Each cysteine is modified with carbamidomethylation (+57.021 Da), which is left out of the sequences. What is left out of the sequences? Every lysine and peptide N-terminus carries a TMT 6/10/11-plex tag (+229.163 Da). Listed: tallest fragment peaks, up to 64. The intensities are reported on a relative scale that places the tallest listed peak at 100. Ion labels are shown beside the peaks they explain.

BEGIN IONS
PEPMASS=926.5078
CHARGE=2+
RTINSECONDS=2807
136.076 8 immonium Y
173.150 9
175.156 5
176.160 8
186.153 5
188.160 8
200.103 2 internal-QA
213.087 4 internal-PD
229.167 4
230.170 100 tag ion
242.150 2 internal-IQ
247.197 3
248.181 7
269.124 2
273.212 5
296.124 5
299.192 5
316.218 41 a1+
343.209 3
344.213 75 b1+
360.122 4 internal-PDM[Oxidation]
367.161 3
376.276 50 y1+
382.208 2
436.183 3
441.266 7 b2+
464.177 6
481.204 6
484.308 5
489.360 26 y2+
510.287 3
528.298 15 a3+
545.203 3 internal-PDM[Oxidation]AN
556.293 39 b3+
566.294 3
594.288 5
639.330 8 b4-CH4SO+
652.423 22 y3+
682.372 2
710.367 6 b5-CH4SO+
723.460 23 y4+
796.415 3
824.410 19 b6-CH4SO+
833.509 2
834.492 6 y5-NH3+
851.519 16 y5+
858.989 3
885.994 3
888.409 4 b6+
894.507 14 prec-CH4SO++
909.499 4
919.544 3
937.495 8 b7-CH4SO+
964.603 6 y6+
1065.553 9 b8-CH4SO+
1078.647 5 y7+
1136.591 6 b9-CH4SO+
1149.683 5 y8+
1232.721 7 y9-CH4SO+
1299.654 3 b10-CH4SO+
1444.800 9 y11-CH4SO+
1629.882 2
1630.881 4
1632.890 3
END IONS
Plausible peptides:
  NPDM[Oxidation]ANIQAYLK: very strong
Formula: C76[13C]8H136N18[15N]2O24S; Calculated monoisotopic mass: 1850.9966 Da; Mass error: +2.4 ppm; Matched intensity: 81%; Backbone bonds with an ion: 11 of 11; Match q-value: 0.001; Protein match: Glutaredoxin-1 (fulmal4, Q7KXR4); Measured neutral mass: 1851.001 Da

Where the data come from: The sample was obtained from Plasmodium falciparum. Recorded for this sample: run type: fraction series; material: live cells; treatment: SC83288 dose series and vehicle (DMSO); thermal challenge temperature: 37 °C; TMT channels: 10-point SC83288 concentration range and DMSO; fraction: 8. Proteolytic enzyme: trypsin. MS/MS on Q Exactive, fragmentation by HCD.